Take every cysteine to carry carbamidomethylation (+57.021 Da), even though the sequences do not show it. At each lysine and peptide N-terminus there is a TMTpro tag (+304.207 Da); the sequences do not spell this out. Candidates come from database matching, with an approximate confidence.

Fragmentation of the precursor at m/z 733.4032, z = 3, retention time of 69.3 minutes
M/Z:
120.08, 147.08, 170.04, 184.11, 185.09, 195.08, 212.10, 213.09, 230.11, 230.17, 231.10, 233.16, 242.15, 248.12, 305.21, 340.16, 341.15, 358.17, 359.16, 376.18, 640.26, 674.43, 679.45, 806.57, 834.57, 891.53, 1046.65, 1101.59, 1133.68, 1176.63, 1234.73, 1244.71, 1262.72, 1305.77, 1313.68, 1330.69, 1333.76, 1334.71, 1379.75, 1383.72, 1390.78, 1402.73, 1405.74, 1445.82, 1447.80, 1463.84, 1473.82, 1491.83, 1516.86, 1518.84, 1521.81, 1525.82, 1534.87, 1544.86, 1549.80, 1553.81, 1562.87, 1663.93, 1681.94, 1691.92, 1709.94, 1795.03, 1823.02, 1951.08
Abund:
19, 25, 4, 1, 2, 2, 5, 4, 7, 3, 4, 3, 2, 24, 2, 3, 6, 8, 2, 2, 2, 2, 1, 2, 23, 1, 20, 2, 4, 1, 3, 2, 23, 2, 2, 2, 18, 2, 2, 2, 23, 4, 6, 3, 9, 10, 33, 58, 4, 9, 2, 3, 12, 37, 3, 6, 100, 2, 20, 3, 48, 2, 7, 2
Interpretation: PKPDSEAGTAFIQTQ [99%]
Molecular formula: C85[13C]14H158N20[15N]4O31
Monoisotopic mass: 2197.1876 Da
Precursor error: +0.1 ppm
Matched intensity: 85%
Backbone bonds with an ion: 12 of 14
Measured neutral mass: 2197.188 Da
Cleavage: one end was not made by the enzyme
Order taken from the database: P1-K2, P3-D4
Annotated peaks:
120.08 → F immonium
147.08 → y1
185.09 → internal PD-CO
213.09 → internal PD
230.11 → y2-H2O
231.10 → y2-NH3
242.15 → internal IQ
248.12 → y2
305.21 → tag ion
358.17 → y3-H2O
359.16 → y3-NH3
376.18 → y3
806.57 → a2
834.57 → b2
1046.65 → b4
1133.68 → b5
1234.73 → a6
1244.71 → b6-H2O
1262.72 → b6
1305.77 → a7
1333.76 → b7
1390.78 → b8
1463.84 → a9
1473.82 → b9-H2O
1491.83 → b9
1534.87 → a10
1544.86 → b10-H2O
1562.87 → b10
1681.94 → a11
1691.92 → b11-H2O
1709.94 → b11
1795.03 → a12
1823.02 → b12
1951.08 → b13

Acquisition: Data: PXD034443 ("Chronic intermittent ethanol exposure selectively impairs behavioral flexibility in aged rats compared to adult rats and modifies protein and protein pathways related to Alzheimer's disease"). This sample is of Rattus norvegicus origin. Recorded for this sample: material: hippocampus; time: young adult (8 weeks old at start); tmt mix: ethanol gavage and water gavage rats; fraction: 2. Digestion of the proteins employed trypsin. Instrument: Q Exactive HF.